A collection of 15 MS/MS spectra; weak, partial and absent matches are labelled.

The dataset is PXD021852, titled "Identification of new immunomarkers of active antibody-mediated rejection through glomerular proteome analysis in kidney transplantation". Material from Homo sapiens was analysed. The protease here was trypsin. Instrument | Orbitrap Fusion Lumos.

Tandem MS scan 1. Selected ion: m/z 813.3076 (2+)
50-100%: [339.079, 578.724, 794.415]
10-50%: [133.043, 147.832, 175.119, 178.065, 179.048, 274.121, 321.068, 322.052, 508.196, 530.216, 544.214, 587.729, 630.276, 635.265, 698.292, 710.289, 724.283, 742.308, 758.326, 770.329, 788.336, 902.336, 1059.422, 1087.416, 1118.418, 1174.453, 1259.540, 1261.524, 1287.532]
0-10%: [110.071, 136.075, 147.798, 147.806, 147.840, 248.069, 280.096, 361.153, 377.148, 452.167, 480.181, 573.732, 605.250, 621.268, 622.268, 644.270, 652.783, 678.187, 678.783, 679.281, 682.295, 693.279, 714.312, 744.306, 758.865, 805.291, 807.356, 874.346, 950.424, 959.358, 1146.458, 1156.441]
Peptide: [Formyl]-C[Carbamidomethyl]YRPHC[Carbamidomethyl]GQSLC[Carbamidomethyl]C[Carbamidomethyl] (confidence 85%) or another sequence or form (confidence 15%)
Modifications: formylation on the N-terminus, carbamidomethylation on C1, carbamidomethylation on C6, carbamidomethylation on C11 and carbamidomethylation on C12
Backbone bonds with an ion: 9 of 11
Assignments: {"339.079": "y(2)+", "578.724": "b(9)-H2O++", "179.048": "y(1)+", "742.308": "b(5)+", "587.729": "b(9)++", "1287.532": "b(10)+", "133.043": "imm. C(cam)", "508.196": "b(3)+", "1259.540": "a(10)+", "321.068": "y(2)-H2O+", "544.214": "b(8)++", "635.265": "b(10)-H2O++", "1087.416": "b(8)+", "710.289": "y(11)-H2O++", "902.336": "b(6)+", "1174.453": "b(9)+", "274.121": "int. LC[Carbamidomethyl]", "724.283": "y(6)+", "1118.418": "y(9)+", "1059.422": "a(8)+", "136.075": "imm. Y", "1146.458": "a(9)+", "644.270": "b(10)++", "714.312": "a(5)+", "1156.441": "b(9)-H2O+", "959.358": "b(7)+", "452.167": "y(3)+", "874.346": "a(6)+", "110.071": "imm. H", "480.181": "b(7)++", "605.250": "b(4)+", "361.153": "int. SLC[Carbamidomethyl]"}

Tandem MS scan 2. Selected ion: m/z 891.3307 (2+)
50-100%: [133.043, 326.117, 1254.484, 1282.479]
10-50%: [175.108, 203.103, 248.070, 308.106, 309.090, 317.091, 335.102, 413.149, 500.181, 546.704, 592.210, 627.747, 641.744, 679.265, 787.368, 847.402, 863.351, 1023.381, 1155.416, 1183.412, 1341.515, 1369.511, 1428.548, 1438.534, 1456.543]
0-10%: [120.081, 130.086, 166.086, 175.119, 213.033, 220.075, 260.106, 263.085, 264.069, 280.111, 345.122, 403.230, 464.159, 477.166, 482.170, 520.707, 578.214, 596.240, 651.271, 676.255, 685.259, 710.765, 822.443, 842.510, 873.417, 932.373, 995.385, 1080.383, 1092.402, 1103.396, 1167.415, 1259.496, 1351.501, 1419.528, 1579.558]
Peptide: TTC[Carbamidomethyl]C[Carbamidomethyl]RPSC[Carbamidomethyl]C[Carbamidomethyl]VSSC[Carbamidomethyl]F (confidence 99%)
Modifications: carbamidomethylation on C3, carbamidomethylation on C4, carbamidomethylation on C8, carbamidomethylation on C9 and carbamidomethylation on C13
Backbone bonds with an ion: 11 of 13
Cleavage: one end was not made by the enzyme
Assignments: {"326.117": "y(2)+", "1254.484": "a(10)+", "133.043": "imm. C(cam)", "1282.479": "b(10)+", "248.070": "int. SC[Carbamidomethyl]", "1369.511": "b(11)+", "679.265": "b(5)+", "1456.543": "b(12)+", "1428.548": "a(12)+", "317.091": "int. SSC[Carbamidomethyl]-H2O", "308.106": "y(2)-H2O+", "1183.412": "b(9)+", "592.210": "b(9)++", "1341.515": "a(11)+", "413.149": "y(3)+", "1023.381": "b(8)+", "203.103": "b(2)+", "175.108": "a(2)+", "1438.534": "b(12)-H2O+", "335.102": "int. SSC[Carbamidomethyl]", "863.351": "b(7)+", "641.744": "b(10)++", "500.181": "y(4)+", "1155.416": "a(9)+", "578.214": "int. TC[Carbamidomethyl]C[Carbamidomethyl]R", "220.075": "int. SC[Carbamidomethyl]-CO", "685.259": "b(11)++", "1351.501": "b(11)-H2O+", "1419.528": "y(11)+", "995.385": "a(8)+", "1579.558": "y(12)+", "477.166": "int. C[Carbamidomethyl]C[Carbamidomethyl]R", "676.255": "b(11)-H2O++", "345.122": "b(3)-H2O+", "120.081": "imm. F", "1103.396": "y(9)+", "166.086": "y(1)+", "1259.496": "y(10)+", "482.170": "y(4)-H2O+", "651.271": "a(5)+", "260.106": "int. C[Carbamidomethyl]V"}

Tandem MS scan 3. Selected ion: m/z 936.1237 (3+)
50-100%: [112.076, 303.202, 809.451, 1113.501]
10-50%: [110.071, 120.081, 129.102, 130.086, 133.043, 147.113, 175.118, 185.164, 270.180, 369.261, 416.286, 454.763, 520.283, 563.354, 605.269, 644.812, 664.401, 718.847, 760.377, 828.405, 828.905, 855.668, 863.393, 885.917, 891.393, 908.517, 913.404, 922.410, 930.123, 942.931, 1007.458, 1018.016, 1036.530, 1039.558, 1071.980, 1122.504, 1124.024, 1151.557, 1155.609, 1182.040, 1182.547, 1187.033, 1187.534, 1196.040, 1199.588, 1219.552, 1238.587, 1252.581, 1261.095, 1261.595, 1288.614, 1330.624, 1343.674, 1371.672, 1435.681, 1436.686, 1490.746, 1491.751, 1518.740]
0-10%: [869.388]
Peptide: LVRPEVDVMC[Carbamidomethyl]TAFHDNEETFLK[Formyl]K (confidence 90%)
Modifications: carbamidomethylation on C10 and formylation on K22
Backbone bonds with an ion: 16 of 22
Assignments: {"303.202": "y(2)+", "809.451": "b(7)+", "1113.501": "b(19)-H2O++", "120.081": "imm. F", "147.113": "y(1)+", "644.812": "y(10)++", "1071.980": "b(18)++", "908.517": "b(8)+", "1151.557": "y(9)+", "1518.740": "b(13)+", "1039.558": "b(9)+", "1288.614": "y(10)+", "1196.040": "b(20)++", "1371.672": "b(12)+", "110.071": "imm. H", "1122.504": "b(19)++", "1252.581": "b(21)++", "129.102": "y(1)-H2O+", "885.917": "b(15)++", "416.286": "y(3)+", "1187.534": "b(20)-NH3++", "1007.458": "b(17)++", "369.261": "b(3)+", "1036.530": "y(8)+", "130.086": "y(1)-NH3+", "828.905": "b(14)++ M+1", "664.401": "y(5)+", "942.931": "b(16)++", "1187.033": "b(20)-H2O++", "930.123": "p-H2O+++", "1491.751": "a(13)+ M+1", "563.354": "y(4)+", "1330.624": "b(22)++", "454.763": "b(8)++", "133.043": "imm. C(cam)", "1490.746": "a(13)+", "270.180": "int. LK[Formyl]", "185.164": "a(2)+", "1436.686": "y(11)+ M+1", "1343.674": "a(12)+", "1435.681": "y(11)+", "520.283": "b(9)++", "1219.552": "y(20)++", "1199.588": "b(10)+", "828.405": "b(14)++"}

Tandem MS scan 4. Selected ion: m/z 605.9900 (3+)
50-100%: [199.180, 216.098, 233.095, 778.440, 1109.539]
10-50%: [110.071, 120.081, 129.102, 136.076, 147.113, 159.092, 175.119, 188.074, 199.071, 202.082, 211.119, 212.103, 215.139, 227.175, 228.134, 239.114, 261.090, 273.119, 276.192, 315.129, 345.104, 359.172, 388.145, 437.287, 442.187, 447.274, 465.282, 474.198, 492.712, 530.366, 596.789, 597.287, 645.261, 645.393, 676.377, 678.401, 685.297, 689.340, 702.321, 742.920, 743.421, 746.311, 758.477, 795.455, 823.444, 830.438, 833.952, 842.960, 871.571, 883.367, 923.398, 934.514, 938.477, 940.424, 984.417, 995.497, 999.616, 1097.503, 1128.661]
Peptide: MEAENLEQLIDQK[Methyl]LK (confidence 85%) or another sequence or form (confidence 15%)
Modifications: methylation on K13
Backbone bonds with an ion: 10 of 14
Assignments: {"778.440": "y(13)++", "233.095": "a(2)+", "842.960": "y(14)++", "261.090": "b(2)+", "758.477": "y(6)+", "645.393": "y(5)+", "530.366": "y(4)+", "129.102": "y(1)-H2O+", "1128.661": "y(9)+", "833.952": "y(14)-H2O++", "999.616": "y(8)+", "678.401": "y(11)++", "147.113": "y(1)+", "743.421": "y(12)++ M+1", "742.920": "y(12)++", "315.129": "int. AEN"}

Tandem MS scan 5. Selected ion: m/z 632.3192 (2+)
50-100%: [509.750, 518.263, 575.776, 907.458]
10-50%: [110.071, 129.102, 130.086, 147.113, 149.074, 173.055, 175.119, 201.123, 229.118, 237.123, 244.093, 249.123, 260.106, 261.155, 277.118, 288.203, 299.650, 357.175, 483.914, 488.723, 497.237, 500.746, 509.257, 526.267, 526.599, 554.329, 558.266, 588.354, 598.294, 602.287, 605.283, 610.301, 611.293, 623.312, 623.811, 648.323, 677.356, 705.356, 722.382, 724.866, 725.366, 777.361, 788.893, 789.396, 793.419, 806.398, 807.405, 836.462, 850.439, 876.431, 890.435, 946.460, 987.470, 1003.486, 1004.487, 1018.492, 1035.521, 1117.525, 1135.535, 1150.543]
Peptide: no confident match

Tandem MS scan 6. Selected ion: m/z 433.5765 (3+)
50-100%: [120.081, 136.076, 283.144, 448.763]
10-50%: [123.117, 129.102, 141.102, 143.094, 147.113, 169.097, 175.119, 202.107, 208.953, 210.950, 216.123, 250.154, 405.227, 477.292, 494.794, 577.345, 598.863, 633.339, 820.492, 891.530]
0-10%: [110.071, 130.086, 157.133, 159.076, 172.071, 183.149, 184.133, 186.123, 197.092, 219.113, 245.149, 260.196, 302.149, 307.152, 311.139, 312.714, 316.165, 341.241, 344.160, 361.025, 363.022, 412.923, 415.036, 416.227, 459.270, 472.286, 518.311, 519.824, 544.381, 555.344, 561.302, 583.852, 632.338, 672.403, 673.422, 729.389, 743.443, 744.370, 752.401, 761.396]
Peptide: YFPAFEK[Carbamidomethyl]VLK (confidence 70%) or another sequence or form (confidence 30%)
Assignments: {"136.076": "imm. Y", "120.081": "imm. F", "283.144": "a(2)+", "891.530": "y(7)+", "820.492": "y(6)+", "494.794": "y(8)++", "129.102": "y(1)-H2O+", "147.113": "y(1)+", "673.422": "y(5)+", "130.086": "y(1)-NH3+", "729.389": "int. PAFEK[Carbamidomethyl]V", "544.381": "y(4)+", "311.139": "b(2)+", "260.196": "y(2)+", "561.302": "int. FEK[Carbamidomethyl]V", "316.165": "int. FPA"}

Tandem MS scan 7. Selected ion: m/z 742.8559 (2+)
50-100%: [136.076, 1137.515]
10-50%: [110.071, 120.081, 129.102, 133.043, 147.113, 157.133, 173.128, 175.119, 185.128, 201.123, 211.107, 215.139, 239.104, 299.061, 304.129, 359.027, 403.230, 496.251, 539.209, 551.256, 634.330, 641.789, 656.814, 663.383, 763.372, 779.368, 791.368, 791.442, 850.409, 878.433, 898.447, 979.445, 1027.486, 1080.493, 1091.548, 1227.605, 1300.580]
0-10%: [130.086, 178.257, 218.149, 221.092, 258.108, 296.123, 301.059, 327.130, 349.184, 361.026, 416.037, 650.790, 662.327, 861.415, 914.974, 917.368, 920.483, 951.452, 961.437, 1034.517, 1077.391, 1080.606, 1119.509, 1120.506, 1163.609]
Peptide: ALYGTT[Formyl]SETATWR (confidence 85%) or another sequence or form (confidence 15%)
Modifications: formylation on T6
Backbone bonds with an ion: 8 of 12
Assignments: {"136.076": "imm. Y", "1137.515": "y(10)+", "1300.580": "y(11)+", "157.133": "a(2)+", "979.445": "y(8)+", "175.119": "y(1)+", "185.128": "b(2)+", "1080.493": "y(9)+", "634.330": "y(5)+", "641.789": "y(11)-H2O++", "850.409": "y(7)+", "763.372": "y(6)+", "1120.506": "y(10)-H2O+ M+1", "650.790": "y(11)++", "1119.509": "y(10)-H2O+", "221.092": "int. YG", "961.437": "y(8)-H2O+"}

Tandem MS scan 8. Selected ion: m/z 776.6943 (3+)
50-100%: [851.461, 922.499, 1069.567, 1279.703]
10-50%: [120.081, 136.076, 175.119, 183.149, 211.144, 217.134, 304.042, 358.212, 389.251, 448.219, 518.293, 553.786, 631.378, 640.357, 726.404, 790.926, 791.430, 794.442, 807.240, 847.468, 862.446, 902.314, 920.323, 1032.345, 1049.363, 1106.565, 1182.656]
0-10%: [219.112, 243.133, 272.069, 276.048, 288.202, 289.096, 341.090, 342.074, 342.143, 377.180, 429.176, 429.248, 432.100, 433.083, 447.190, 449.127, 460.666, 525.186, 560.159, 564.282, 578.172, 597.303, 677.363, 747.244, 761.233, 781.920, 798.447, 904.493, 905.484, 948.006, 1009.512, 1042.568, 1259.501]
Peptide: EC[Carbamidomethyl]C[Carbamidomethyl]QS[Formyl]NLEPLFAGYIETLR (confidence 85%) or another sequence or form (confidence 15%)
Modifications: carbamidomethylation on C2, carbamidomethylation on C3 and formylation on S5
Backbone bonds with an ion: 14 of 18
Assignments: {"851.461": "y(7)+", "922.499": "y(8)+", "1069.567": "y(9)+", "1279.703": "y(11)+", "120.081": "imm. F", "183.149": "int. PL-CO", "211.144": "int. PL", "1049.363": "b(8)+", "631.378": "y(5)+", "175.119": "y(1)+", "794.442": "y(6)+", "920.323": "b(7)+", "640.357": "y(11)++", "518.293": "y(4)+", "902.314": "b(7)-H2O+", "358.212": "int. PLF", "1032.345": "b(8)-NH3+", "136.076": "imm. Y", "807.240": "b(6)+", "389.251": "y(3)+", "1182.656": "y(10)+", "289.096": "int. C[Carbamidomethyl]Q", "288.202": "y(2)+", "904.493": "y(8)-H2O+", "578.172": "b(4)+", "560.159": "b(4)-H2O+", "432.100": "b(3)-H2O+", "429.248": "int. PLFA", "449.127": "int. C[Carbamidomethyl]C[Carbamidomethyl]Q", "272.069": "b(2)-H2O+", "1259.501": "b(10)+", "243.133": "int. LE", "219.112": "int. FA"}

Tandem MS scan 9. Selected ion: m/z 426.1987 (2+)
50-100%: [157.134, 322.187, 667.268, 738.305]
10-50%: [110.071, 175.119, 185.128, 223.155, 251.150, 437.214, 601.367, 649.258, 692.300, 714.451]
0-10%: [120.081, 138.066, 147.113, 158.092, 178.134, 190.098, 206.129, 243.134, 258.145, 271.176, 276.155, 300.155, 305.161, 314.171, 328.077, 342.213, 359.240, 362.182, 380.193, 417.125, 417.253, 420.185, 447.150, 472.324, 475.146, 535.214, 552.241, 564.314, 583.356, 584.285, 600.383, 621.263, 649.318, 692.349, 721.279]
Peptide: LAS[Formyl]DDFR (confidence 90%)
Modifications: formylation on S3
Backbone bonds with an ion: 6 of 6
Assignments: {"322.187": "y(2)+", "667.268": "y(5)+", "738.305": "y(6)+", "157.134": "a(2)+", "185.128": "b(2)+", "437.214": "y(3)+", "175.119": "y(1)+", "649.258": "y(5)-H2O+", "305.161": "y(2)-NH3+", "552.241": "y(4)+", "158.092": "y(1)-NH3+", "120.081": "imm. F", "417.125": "int. AS[Formyl]DD", "721.279": "y(6)-NH3+", "420.185": "y(3)-NH3+", "535.214": "y(4)-NH3+", "300.155": "b(3)+"}

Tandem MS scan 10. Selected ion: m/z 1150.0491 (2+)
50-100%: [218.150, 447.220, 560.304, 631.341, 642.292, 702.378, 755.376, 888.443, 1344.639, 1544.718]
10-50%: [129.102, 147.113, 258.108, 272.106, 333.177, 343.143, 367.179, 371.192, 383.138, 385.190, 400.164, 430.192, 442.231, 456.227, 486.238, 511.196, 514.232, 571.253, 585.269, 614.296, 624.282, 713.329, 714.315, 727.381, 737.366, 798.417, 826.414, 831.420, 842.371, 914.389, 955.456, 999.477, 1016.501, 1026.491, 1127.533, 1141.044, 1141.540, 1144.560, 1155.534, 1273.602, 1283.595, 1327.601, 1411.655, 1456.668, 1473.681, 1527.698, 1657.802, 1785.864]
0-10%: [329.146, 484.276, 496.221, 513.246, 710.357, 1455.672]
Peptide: C[Pyro-carbamidomethyl]KLEGAIAEAEQQGEAALNDAK (confidence 75%) or another sequence or form (confidence 25%)
Assignments: {"1544.718": "y(15)+", "888.443": "y(9)+", "447.220": "y(4)+", "1344.639": "y(13)+", "642.292": "b(6)+", "218.150": "y(2)+", "755.376": "b(7)+", "560.304": "y(5)+", "631.341": "y(6)+", "702.378": "y(7)+", "1473.681": "y(14)+", "514.232": "b(4)+", "727.381": "a(7)+", "1273.602": "y(12)+", "367.179": "b(3)-H2O+", "955.456": "b(9)+", "1141.540": "p-NH3++", "272.106": "b(2)+", "385.190": "b(3)+", "333.177": "y(3)+", "1016.501": "y(10)+", "1144.560": "y(11)+", "1127.533": "y(11)-NH3+", "614.296": "a(6)+", "1657.802": "y(16)+", "826.414": "b(8)+", "371.192": "int. LEGA", "999.477": "y(10)-NH3+", "624.282": "b(6)-H2O+", "129.102": "y(1)-H2O+", "1155.534": "b(11)+", "1026.491": "b(10)+", "147.113": "y(1)+", "1785.864": "y(18)+", "258.108": "int. EQ", "1141.044": "p-H2O++", "1283.595": "b(12)+", "831.420": "y(8)+", "737.366": "b(7)-H2O+", "430.192": "y(4)-NH3+", "1527.698": "y(15)-NH3+", "571.253": "b(5)+", "1327.601": "y(13)-NH3+", "1411.655": "b(13)+", "798.417": "a(8)+", "1456.668": "y(14)-NH3+", "486.238": "a(4)+", "329.146": "int. AEQ", "496.221": "b(4)-H2O+", "1455.672": "y(14)-H2O+"}

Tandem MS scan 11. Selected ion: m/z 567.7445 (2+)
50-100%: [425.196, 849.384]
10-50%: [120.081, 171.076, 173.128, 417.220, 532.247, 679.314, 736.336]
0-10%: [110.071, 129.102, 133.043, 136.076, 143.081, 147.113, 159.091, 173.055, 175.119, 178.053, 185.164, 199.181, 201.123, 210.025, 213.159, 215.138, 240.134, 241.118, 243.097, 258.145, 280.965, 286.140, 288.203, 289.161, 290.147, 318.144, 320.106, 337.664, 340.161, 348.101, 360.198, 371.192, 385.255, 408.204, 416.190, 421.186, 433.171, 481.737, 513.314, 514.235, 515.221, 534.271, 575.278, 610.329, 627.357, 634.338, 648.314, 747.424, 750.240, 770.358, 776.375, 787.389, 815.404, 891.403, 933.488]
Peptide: C[Pyro-carbamidomethyl]GFC[Carbamidomethyl]NQPIR (confidence 40%) or another sequence or form (confidence 60%)
Assignments: {"120.081": "imm. F", "385.255": "y(3)+", "175.119": "y(1)+", "627.357": "y(5)+", "787.389": "y(6)+", "133.043": "imm. C(cam)", "513.314": "y(4)+", "348.101": "b(3)+", "288.203": "y(2)+", "320.106": "a(3)+", "750.240": "b(6)+", "770.358": "y(6)-NH3+", "610.329": "y(5)-NH3+"}

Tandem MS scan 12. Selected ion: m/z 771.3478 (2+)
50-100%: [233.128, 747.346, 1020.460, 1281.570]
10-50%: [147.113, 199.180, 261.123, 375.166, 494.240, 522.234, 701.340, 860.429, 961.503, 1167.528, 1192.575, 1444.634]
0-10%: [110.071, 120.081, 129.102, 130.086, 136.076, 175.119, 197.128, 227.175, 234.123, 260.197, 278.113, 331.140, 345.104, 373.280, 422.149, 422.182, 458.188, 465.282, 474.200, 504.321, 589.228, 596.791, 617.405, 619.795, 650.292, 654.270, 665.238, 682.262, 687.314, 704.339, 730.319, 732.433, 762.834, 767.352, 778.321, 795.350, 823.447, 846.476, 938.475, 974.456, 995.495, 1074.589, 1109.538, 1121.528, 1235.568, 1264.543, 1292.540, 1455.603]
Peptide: PYNFC[Carbamidomethyl]LPS[Formyl]LSC[Carbamidomethyl]R (confidence 85%) or another sequence or form (confidence 15%)
Modifications: carbamidomethylation on C5, formylation on S8 and carbamidomethylation on C11
Backbone bonds with an ion: 9 of 11
Assignments: {"747.346": "y(6)+", "233.128": "a(2)+", "1281.570": "y(10)+", "1020.460": "y(8)+", "375.166": "b(3)+", "1167.528": "y(9)+", "860.429": "y(7)+", "261.123": "b(2)+", "1444.634": "y(11)+", "494.240": "a(4)+", "522.234": "b(4)+", "136.076": "imm. Y", "682.262": "b(5)+", "278.113": "int. YN", "762.834": "p-NH3++", "175.119": "y(1)+", "422.182": "y(3)+", "422.149": "int. NFC[Carbamidomethyl]", "730.319": "y(6)-NH3+", "120.081": "imm. F", "1264.543": "y(10)-NH3+", "665.238": "b(5)-NH3+", "778.321": "b(6)-NH3+", "795.350": "b(6)+", "767.352": "a(6)+", "654.270": "a(5)+", "650.292": "y(5)+"}

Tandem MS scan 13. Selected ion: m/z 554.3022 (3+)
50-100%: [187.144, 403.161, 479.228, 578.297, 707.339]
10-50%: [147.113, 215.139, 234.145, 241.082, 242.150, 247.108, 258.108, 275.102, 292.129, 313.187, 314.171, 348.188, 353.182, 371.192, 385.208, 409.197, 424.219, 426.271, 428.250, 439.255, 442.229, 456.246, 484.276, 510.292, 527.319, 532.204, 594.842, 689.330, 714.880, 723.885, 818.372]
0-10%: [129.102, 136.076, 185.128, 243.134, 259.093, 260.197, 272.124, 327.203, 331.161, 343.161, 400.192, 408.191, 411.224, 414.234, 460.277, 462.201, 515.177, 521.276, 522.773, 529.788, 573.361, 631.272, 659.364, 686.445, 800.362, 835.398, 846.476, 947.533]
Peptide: TIEELQQK[Carbamidomethyl]ILC[Carbamidomethyl]TK (confidence 70%) or another sequence or form (confidence 30%)
Assignments: {"187.144": "a(2)+", "723.885": "y(11)++", "714.880": "y(11)-H2O++", "215.139": "b(2)+", "147.113": "y(1)+", "594.842": "y(9)++", "129.102": "y(1)-H2O+", "659.364": "y(10)++", "521.276": "y(4)+", "408.191": "y(3)+", "529.788": "y(8)-NH3++", "947.533": "y(7)+"}

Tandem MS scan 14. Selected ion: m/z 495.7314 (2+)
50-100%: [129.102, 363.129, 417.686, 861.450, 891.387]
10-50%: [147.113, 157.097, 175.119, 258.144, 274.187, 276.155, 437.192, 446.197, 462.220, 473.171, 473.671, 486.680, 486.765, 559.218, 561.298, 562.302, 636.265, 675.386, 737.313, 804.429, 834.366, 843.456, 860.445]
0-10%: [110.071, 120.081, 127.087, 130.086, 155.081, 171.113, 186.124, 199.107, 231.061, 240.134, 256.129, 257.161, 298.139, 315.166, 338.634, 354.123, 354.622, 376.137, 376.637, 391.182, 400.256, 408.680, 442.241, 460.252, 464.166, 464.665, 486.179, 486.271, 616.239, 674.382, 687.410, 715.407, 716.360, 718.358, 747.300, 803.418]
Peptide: VGPTC[Propionamide]ADEK (confidence 90%)
Modifications: propionamide on C5
Backbone bonds with an ion: 8 of 8
Assignments: {"417.686": "y(7)++", "891.387": "y(8)+", "129.102": "a(2)+", "737.313": "y(6)+", "276.155": "y(2)+", "834.366": "y(7)+", "636.265": "y(5)+", "446.197": "y(8)++", "258.144": "y(2)-H2O+", "559.218": "int. PTC[Propionamide]AD", "147.113": "y(1)+", "157.097": "b(2)+", "437.192": "y(8)-H2O++", "462.220": "y(4)+", "130.086": "y(1)-NH3+", "127.087": "int. GP-CO", "171.113": "int. PT-CO", "199.107": "int. PT", "155.081": "int. GP", "408.680": "y(7)-H2O++", "391.182": "y(3)+", "256.129": "int. GPT"}

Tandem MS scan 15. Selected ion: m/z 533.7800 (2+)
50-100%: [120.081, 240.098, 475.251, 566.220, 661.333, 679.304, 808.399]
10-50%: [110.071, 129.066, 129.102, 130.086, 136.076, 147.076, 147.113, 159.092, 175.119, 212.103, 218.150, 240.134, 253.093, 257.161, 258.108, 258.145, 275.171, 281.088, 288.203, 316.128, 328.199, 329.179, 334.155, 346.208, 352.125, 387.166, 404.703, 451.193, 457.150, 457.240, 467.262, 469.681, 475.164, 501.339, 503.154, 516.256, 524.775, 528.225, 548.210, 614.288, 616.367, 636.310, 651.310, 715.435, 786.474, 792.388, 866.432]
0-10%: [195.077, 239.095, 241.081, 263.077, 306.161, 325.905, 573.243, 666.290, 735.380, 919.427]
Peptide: [Formyl]-DHAVDLIQK (confidence 85%) or another sequence or form (confidence 15%)
Modifications: formylation on the N-terminus
Backbone bonds with an ion: 7 of 8
Assignments: {"679.304": "b(6)+", "566.220": "b(5)+", "147.113": "y(1)+", "281.088": "b(2)+", "352.125": "b(3)+", "129.102": "y(1)-H2O+", "524.775": "p-H2O++", "258.145": "y(2)-NH3+", "786.474": "y(7)+", "715.435": "y(6)+", "275.171": "y(2)+", "130.086": "y(1)-NH3+", "253.093": "a(2)+", "792.388": "b(7)+", "257.161": "y(2)-H2O+", "110.071": "imm. H", "451.193": "b(4)+", "501.339": "y(4)+", "616.367": "y(5)+", "548.210": "b(5)-H2O+", "651.310": "a(6)+", "263.077": "b(2)-H2O+"}